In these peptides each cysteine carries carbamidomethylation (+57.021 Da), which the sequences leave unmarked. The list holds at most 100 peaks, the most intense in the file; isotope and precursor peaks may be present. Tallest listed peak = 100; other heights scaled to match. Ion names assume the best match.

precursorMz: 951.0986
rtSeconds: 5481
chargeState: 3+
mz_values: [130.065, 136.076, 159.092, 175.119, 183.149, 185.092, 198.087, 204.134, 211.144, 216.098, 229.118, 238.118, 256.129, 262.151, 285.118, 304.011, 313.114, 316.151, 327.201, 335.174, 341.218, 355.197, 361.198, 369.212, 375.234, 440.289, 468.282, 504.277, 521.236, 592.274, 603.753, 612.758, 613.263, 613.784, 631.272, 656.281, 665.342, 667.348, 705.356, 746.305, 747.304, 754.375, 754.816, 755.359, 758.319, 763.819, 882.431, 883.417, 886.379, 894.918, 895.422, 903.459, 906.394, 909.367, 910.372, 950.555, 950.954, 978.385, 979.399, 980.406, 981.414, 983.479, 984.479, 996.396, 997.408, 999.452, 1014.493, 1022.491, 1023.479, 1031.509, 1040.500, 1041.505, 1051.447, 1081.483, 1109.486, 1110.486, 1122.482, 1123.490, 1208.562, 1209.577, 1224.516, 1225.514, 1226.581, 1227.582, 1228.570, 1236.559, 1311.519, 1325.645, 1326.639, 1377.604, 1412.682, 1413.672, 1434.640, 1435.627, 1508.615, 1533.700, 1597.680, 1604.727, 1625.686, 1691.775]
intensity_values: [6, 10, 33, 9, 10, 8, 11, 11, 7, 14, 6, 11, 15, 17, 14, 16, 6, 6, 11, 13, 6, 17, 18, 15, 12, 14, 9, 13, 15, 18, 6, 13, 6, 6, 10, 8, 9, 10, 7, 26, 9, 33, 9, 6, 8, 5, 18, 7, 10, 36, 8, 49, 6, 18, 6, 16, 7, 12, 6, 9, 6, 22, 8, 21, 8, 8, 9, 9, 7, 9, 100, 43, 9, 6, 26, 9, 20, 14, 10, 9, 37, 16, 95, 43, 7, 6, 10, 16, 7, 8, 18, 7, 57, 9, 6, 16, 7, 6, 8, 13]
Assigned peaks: y1 = 175.12 | y2 = 262.15 | y3 = 375.23 | y4 = 504.28 | y5 = 667.35 | y6 = 754.38 | y7 = 882.43 | y8 = 983.48 | y9 = 1040.50 | y10 = 1226.58 | y10^2 = 613.78 | y11 = 1325.65 | y12 = 1412.68 | b2 = 216.10 | b6 = 631.27 | b7 = 746.31 | b8 = 909.37 | b9 = 996.40 | b10 = 1109.49 | b11 = 1224.52 | b11^2 = 612.76 | b12^2 = 656.28 | b14^2 = 763.82 | b15 = 1625.69 | b16^2 = 906.39 | y9-18 = 1022.49 | y9-17 = 1023.48 | y10-18 = 1208.56 | b2-18 = 198.09 | b3-18 = 285.12 | b9-18 = 978.39 | b11-18^2 = 603.75 | b14-18 = 1508.62 | b14-18^2 = 754.82 | LD internal = 229.12 | SLD internal = 316.15 | Y immonium = 136.08 | W immonium = 159.09 | b11^2 13C = 613.26 | b7 13C = 747.30 | b8 13C = 910.37 | y8 13C = 984.48 | y9 13C = 1041.51 | b10 13C = 1110.49 | b11 13C = 1225.51 | y10 13C = 1227.58 | y11 13C = 1326.64
Likeliest peptide: SQSRGDDYSLDSQSVWGTQSYEISR
Certainty: 0.99
Modified residues: none | Monoisotopic mass: 2850.2693 Da | Precursor mass error: +1.7 ppm | Matched intensity: 57% | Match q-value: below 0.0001 | Source protein: RNA-binding protein KhpB N-terminal domain-containing protein (HCBAA847_1196, A0AAI8QH48) | Position in protein: 109-133 | Measured neutral mass: 2850.274 Da | Stretches of unproven order: S1-Q2, S3-D6

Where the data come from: Species of origin: Helicobacter cinaedi CCUG 18818 = ATCC BAA-847. Recorded for this sample: strain: ATCC BAA-847. Digest: trypsin. Acquisition instrument: Q Exactive HF.